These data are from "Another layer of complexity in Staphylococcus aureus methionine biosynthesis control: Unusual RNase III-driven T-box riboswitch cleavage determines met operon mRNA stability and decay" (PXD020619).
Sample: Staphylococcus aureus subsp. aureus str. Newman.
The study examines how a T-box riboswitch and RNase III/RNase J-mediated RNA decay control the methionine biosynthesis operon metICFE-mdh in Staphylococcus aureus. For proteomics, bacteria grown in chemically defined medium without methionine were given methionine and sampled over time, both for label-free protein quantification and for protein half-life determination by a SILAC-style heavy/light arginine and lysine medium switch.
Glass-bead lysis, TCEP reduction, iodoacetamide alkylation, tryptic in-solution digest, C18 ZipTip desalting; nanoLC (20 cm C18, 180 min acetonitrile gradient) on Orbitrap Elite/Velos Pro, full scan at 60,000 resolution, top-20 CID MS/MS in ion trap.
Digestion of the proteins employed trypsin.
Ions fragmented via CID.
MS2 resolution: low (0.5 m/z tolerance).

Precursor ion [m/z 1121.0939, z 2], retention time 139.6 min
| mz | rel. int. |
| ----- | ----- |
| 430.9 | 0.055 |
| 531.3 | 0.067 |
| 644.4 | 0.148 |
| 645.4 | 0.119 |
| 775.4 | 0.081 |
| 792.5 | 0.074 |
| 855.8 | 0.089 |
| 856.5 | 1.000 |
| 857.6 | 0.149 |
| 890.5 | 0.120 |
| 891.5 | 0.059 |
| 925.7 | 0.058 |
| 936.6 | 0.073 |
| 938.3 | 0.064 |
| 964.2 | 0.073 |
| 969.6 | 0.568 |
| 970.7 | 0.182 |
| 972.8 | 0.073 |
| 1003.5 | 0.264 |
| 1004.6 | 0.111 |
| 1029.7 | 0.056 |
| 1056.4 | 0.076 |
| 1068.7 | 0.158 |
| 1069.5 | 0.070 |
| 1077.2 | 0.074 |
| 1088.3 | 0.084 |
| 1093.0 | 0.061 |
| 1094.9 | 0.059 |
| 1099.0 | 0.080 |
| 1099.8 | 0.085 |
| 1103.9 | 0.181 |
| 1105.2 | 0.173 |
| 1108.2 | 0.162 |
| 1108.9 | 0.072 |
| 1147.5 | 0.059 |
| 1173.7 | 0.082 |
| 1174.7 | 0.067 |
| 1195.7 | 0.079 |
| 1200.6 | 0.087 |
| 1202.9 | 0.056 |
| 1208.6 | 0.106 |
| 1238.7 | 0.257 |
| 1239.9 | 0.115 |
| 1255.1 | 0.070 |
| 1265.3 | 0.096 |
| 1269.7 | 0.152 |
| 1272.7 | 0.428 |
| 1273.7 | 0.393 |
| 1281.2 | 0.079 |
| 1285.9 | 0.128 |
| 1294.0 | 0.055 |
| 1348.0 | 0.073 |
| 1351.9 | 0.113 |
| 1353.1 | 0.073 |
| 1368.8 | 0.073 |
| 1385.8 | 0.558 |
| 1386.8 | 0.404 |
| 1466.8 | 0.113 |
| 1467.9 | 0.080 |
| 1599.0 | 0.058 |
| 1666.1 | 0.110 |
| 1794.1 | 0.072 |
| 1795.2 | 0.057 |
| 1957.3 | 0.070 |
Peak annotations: y5 531.3, y6 644.4, y8 856.5, y9 969.6, y10 1068.7, y12 1238.7, y13 1351.9, y14 1466.8, y16 1666.1, b7 775.4, b8 890.5, b9 1003.5, b11 1173.7, b12 1272.7, b13 1385.8, b13-NH3 1368.8, y8 M+1 857.6, b8 M+1 891.5, y9 M+1 970.7, b9 M+1 1004.6, b11 M+1 1174.7, b12 M+1 1273.7, y13 M+1 1353.1, b13 M+1 1386.8, y14 M+1 1467.9
Assignment: FHYGAAQDLLGVIPDLTAFGK[Label:13C(6)15N(2)] [99%]
PTMs: a heavy SILAC label on K21
Molecular formula: C99[13C]6H157N23[15N]2O29
Precursor mass error: +0.5 ppm
Backbone bonds with an ion: 9 of 20
Source protein: Glutamate-1-semialdehyde 2,1-aminomutase 2 (hemL2, A6QI46)
Location: 248-268
Taxon: Staphylococcus aureus
Measured neutral mass: 2240.173 Da